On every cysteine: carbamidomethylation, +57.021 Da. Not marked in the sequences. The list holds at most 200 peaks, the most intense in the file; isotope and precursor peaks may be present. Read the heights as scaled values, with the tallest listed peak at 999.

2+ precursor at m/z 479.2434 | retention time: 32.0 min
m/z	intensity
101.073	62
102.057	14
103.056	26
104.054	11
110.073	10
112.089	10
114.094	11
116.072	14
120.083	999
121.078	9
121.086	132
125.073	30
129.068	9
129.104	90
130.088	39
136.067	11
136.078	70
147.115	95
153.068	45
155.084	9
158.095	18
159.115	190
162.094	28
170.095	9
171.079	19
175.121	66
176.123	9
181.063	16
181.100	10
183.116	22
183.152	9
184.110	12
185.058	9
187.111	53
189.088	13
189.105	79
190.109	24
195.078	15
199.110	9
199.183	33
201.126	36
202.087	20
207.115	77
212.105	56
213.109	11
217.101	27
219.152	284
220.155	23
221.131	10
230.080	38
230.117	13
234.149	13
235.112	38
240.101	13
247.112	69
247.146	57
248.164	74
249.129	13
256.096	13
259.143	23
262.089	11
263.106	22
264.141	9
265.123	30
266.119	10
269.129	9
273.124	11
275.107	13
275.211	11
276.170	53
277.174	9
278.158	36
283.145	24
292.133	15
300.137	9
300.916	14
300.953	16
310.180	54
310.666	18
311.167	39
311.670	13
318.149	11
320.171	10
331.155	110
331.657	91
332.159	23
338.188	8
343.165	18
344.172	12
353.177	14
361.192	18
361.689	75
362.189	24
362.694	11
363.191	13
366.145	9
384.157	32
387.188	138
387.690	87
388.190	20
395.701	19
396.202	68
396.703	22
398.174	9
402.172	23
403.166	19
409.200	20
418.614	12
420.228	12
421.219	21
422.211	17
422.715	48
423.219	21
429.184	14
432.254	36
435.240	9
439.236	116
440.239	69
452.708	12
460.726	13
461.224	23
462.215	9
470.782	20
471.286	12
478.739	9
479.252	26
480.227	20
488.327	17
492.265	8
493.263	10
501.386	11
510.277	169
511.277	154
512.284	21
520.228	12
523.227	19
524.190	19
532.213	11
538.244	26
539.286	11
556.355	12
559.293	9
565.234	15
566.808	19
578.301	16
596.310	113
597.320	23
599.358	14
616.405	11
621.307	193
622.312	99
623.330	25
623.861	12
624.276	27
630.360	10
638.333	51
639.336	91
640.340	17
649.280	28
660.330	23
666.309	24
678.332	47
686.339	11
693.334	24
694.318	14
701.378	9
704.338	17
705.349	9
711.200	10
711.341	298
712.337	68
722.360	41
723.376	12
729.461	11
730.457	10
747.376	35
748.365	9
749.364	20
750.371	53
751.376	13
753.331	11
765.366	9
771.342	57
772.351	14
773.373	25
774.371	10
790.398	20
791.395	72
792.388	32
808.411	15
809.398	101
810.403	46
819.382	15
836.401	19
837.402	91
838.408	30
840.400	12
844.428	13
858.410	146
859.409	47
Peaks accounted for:
147.115  y1
310.180  y2
539.286  y4
596.310  y5
711.341  y6
858.410  y7
247.146  b2
129.104  y1-18
130.088  y1-17
420.228  y3-18
578.301  y5-18
693.334  y6-18
694.318  y6-17
840.400  y7-18
219.152  a2
101.073  Q immonium
120.083  F immonium
136.078  Y immonium
121.086  F immonium isotope
220.155  a2 isotope
859.409  y7 isotope
Ranked matches:
1. VFDGTQYK [0.99]
Modified residues: none
Chemical formula: C44H64N10O14
Precursor mass error: +12.4 ppm
Cleavages seen: 6 of 7
Source protein: S-formylglutathione hydrolase (fghA, A0AAW9K2T2)
Protein positions: 9-16
Taxon: Carnobacterium maltaromaticum
Residues whose order the peaks leave open: T5-Q6

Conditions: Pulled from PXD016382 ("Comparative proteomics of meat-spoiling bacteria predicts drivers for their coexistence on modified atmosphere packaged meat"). Proteolytic enzyme: trypsin. Which instrument and fragmentation? Q Exactive HF-X and HCD.